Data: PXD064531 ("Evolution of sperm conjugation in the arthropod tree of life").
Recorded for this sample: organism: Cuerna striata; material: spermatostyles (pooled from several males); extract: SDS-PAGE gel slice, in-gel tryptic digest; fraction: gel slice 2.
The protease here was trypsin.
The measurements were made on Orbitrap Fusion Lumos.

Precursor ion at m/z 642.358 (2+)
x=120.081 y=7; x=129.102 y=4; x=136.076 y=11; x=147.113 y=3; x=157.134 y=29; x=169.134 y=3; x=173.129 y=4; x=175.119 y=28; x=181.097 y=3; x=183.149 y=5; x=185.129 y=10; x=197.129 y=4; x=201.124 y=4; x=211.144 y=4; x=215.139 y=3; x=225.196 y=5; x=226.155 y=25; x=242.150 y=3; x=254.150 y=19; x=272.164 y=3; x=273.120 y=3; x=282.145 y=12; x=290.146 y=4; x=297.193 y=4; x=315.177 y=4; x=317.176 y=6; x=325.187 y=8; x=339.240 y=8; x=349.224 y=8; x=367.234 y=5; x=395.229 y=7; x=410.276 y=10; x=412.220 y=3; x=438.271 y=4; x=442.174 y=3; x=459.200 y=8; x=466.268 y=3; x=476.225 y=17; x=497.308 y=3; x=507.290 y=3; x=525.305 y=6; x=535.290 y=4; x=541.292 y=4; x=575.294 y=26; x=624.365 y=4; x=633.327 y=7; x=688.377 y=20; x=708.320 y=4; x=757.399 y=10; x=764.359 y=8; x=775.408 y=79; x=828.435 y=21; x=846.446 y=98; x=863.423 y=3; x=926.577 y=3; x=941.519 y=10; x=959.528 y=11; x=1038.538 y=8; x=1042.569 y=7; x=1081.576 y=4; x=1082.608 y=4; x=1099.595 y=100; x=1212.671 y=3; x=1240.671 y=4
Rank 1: ALGT[-18.0106]LASLVWDR
Match probability: 90%
Formula: C59H94N16O16
Residues whose order the peaks leave open: none
Interpreted peaks:
x=120.081 y=7 "?"; x=129.102 y=4 "?"; x=136.076 y=11 "?"; x=147.113 y=3 "?"; x=157.134 y=29 "a2"; x=169.134 y=3 "internal T[-18.0106]L-CO"; x=173.129 y=4 "internal SL-CO"; x=175.119 y=28 "y1"; x=181.097 y=3 "?"; x=183.149 y=5 "?"; x=185.129 y=10 "b2"; x=197.129 y=4 "internal T[-18.0106]L"; x=201.124 y=4 "internal SL"; x=211.144 y=4 "?"; x=215.139 y=3 "?"; x=225.196 y=5 "?"; x=226.155 y=25 "?"; x=242.150 y=3 "b3"; x=254.150 y=19 "internal LGT[-18.0106]"; x=272.164 y=3 "?"; x=273.120 y=3 "y2-NH3"; x=282.145 y=12 "?"; x=290.146 y=4 "y2"; x=297.193 y=4 "a4"; x=315.177 y=4 "?"; x=317.176 y=6 "?"; x=325.187 y=8 "b4"; x=339.240 y=8 "?"; x=349.224 y=8 "?"; x=367.234 y=5 "internal LGT[-18.0106]L"; x=395.229 y=7 "?"; x=410.276 y=10 "a5"; x=412.220 y=3 "?"; x=438.271 y=4 "b5"; x=442.174 y=3 "?"; x=459.200 y=8 "y3-NH3"; x=466.268 y=3 "?"; x=476.225 y=17 "y3"; x=497.308 y=3 "?"; x=507.290 y=3 "?"; x=525.305 y=6 "?"; x=535.290 y=4 "?"; x=541.292 y=4 "y10-H2O++"; x=575.294 y=26 "y4"; x=624.365 y=4 "?"; x=633.327 y=7 "?"; x=688.377 y=20 "y5"; x=708.320 y=4 "?"; x=757.399 y=10 "y6-H2O"; x=764.359 y=8 "?"; x=775.408 y=79 "y6"; x=828.435 y=21 "y7-H2O"; x=846.446 y=98 "y7"; x=863.423 y=3 "?"; x=926.577 y=3 "?"; x=941.519 y=10 "y8-H2O"; x=959.528 y=11 "y8"; x=1038.538 y=8 "?"; x=1042.569 y=7 "y9"; x=1081.576 y=4 "y10-H2O"; x=1082.608 y=4 "?"; x=1099.595 y=100 "y10"; x=1212.671 y=3 "y11"; x=1240.671 y=4 "?"